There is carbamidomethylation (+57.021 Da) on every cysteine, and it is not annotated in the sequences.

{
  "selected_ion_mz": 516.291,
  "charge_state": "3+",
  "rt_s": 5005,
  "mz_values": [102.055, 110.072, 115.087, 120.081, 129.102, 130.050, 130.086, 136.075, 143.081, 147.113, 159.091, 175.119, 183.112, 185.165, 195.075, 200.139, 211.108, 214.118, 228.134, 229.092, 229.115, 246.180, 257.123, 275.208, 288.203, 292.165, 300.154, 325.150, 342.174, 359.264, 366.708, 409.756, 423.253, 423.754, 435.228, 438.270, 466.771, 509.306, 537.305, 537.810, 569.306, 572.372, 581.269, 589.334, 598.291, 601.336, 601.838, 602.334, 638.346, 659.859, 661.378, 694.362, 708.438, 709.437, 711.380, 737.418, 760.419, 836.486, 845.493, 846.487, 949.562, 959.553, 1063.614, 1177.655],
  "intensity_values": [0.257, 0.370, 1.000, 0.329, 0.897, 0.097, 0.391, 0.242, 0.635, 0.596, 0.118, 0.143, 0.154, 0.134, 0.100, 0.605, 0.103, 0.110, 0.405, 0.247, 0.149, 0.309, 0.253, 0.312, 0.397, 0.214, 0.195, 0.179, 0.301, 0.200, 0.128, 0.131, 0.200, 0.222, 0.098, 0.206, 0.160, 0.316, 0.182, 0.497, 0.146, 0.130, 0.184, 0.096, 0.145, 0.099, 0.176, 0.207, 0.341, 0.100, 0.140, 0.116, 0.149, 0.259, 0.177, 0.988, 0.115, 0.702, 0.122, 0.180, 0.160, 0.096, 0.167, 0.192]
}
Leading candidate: AANLNNLVVEAYKK, probability 99%
Modified residues: none | Theoretical neutral mass: 1545.8515 Da | Source protein: Integrin beta-8 (Itgb8, Q0VBD0) | Position in protein: 370-383 | Precursor neutral mass: 1545.851 Da | Stretches of unproven order: none
Peak labels: 102.055 (Imm-E); 115.087 (a2); 129.102 (y1-H2O); 130.086 (y1-NH3); 136.075 (Imm-Y); 143.081 (b2); 147.113 (y1); 200.139 (NL-CO internal); 228.134 (NL internal); 229.092 (NN internal); 257.123 (b3); 275.208 (y2); 292.165 (YK internal); 300.154 (VEA internal); 342.174 (NLN internal); 438.270 (y3); 466.771 (y8-NH3²⁺); 509.306 (y4); 581.269 (b6-NH3); 589.334 (y10²⁺); 598.291 (b6); 638.346 (y5); 694.362 (b7-NH3); 711.380 (b7); 737.418 (y6); 836.486 (y7); 949.562 (y8); 1063.614 (y9); 1177.655 (y10)
Likely interfering peptide: LERPVIHIDQTGENVIVK, charge 4, m/z 515.79; its peaks: 246.180 (y2); 359.264 (y3); 572.372 (y5); 708.438 (b6); 845.493 (b7)

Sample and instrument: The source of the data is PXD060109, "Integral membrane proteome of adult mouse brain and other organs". The sample under study is from Mus musculus. Digestion was done with trypsin.